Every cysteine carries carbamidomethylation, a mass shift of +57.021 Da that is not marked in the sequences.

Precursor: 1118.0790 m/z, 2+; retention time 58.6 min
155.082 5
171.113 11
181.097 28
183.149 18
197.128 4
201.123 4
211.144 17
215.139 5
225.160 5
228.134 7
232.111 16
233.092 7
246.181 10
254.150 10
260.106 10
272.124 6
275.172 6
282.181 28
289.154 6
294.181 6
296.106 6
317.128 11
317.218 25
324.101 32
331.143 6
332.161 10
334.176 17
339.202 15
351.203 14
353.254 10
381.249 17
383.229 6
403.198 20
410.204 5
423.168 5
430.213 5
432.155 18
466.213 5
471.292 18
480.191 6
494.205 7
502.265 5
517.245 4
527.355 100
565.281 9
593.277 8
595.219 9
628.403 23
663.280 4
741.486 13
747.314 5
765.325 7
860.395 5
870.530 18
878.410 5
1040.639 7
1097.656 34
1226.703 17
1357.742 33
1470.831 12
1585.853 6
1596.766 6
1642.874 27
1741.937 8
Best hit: GIYCVGDIMEGGIELTPIAVK
Confidence in the match: 99%
Mods: only the fixed ones | Chemical formula: C99H163N23O31S2 | Calculated monoisotopic mass: 2234.1327 Da | Precursor mass error: +4.8 ppm | Backbone bonds with an ion: 16 of 20 | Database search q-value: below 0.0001 | From protein: Glutathione reductase (gor, B6EP79) | Position in protein: 297-317 | Protein's organism: Aliivibrio salmonicida | Observed mass: 2234.143 Da
Identified fragments: 171.113 is b2, 183.149 is int PI-CO, 197.128 is int LT-H2O, 211.144 is int PI, 215.139 is int LT, 228.134 is int GGI, 232.111 is int CV-CO, 246.181 is y2, 260.106 is int CV, 272.124 is int VGD, 282.181 is int PIA, 296.106 is int YC-CO, 317.128 is int CVG, 317.218 is y3, 324.101 is int YC, 334.176 is b3, 381.249 is int PIAV, 383.229 is int TPIA, 423.168 is int YCV, 432.155 is int CVGD, 466.213 is a4, 480.191 is int YCVG, 494.205 is b4, 527.355 is y5, 565.281 is a5, 593.277 is b5, 628.403 is y6, 741.486 is y7, 747.314 is b7-H2O, 765.325 is b7, 860.395 is b8-H2O, 870.530 is y8, 878.410 is b8, 1040.639 is y10, 1097.656 is y11, 1226.703 is y12, 1357.742 is y13, 1470.831 is y14, 1585.853 is y15, 1642.874 is y16, 1741.937 is y17

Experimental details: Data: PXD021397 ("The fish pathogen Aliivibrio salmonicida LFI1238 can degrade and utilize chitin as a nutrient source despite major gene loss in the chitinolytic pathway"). Species: Aliivibrio salmonicida LFI1238. The sample: strain: LFI1238; medium: minimal medium with 1% beta-chitin as sole carbon source; time: mid-exponential phase. The protease used was trypsin. Recorded with HCD fragmentation (instrument: Q Exactive).